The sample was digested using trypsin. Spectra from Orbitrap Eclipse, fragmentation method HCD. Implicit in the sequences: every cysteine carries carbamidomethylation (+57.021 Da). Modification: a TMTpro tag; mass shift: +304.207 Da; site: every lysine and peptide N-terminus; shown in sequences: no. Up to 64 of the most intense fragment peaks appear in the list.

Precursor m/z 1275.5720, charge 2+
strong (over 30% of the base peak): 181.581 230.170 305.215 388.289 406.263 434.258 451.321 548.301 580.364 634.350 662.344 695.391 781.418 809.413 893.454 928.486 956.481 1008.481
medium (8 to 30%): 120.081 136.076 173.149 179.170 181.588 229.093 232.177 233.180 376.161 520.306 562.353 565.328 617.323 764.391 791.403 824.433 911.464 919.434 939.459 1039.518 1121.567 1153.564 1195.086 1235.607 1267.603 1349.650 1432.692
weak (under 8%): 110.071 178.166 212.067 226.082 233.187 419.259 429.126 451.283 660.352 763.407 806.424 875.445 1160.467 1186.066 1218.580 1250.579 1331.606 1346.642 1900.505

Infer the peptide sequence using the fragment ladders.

Taking the precursor at m/z 1275.5720 with its charge of 2+, we get a neutral mass of 2549.129 Da.

Here is the y series, read from the C-terminus and starting from water plus a proton (19.018):
y1 451.321: +432.303 = K(+304.21)
y2 580.364: +129.043 = E
y3 695.391: +115.027 = D
y4 824.433: +129.042 = E
From the final y ion to the whole peptide (MH+): 1725.70 = a gap (residues unknown)

The b series goes from the N-terminus, and its starting value is a proton (1.007):
b1 434.258: +433.251 = E with the terminal +304.21
b2 548.301: +114.043 = N
b3 662.344: +114.043 = N
b4 809.413: +147.069 = F
b5 956.481: +147.068 = F
b 1331.606: +375.125 = a gap (residues unknown)

Between the cleavages of b 1331.606 and y 824.433, by the precursor mass: 395.10 = a gap (residues unknown)

That gives ENNFF{375.125}{395.10}EDEK; these steps do not settle the rest.

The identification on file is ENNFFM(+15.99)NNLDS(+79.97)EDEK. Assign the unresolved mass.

375.125 = M(+15.99)NN (calculated 375.121)
395.10 = LDS(+79.97) (calculated 395.109)
Total: 2549.128 Da calculated, 2549.129 Da from the precursor.

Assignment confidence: confident, 99%
Peak identities: y1 +K 451.321, y2 +E 580.364, y3 +D 695.391, y4 +E 824.433, b1 +E 434.258, b2 +N 548.301, b3 +N 662.344, b4 +F 809.413, b5 +F 956.481, b8 +M(+15.99)NN 1331.606, y2-18 562.353, y4-18 806.424, y5-98 893.454, y6-98 1008.481, y7-98 1121.567, y8-98 1235.607, y9-98 1349.650, b4-18 791.403, b5-17 939.459, b6-64 1039.518, b7-64 1153.564, b8-64 1267.603, a1 406.263, a2 520.306, a3 634.350, a4 781.418, a5 928.486, NN internal 229.093, NNF internal 376.161, Imm-F 120.081, tag ion 305.215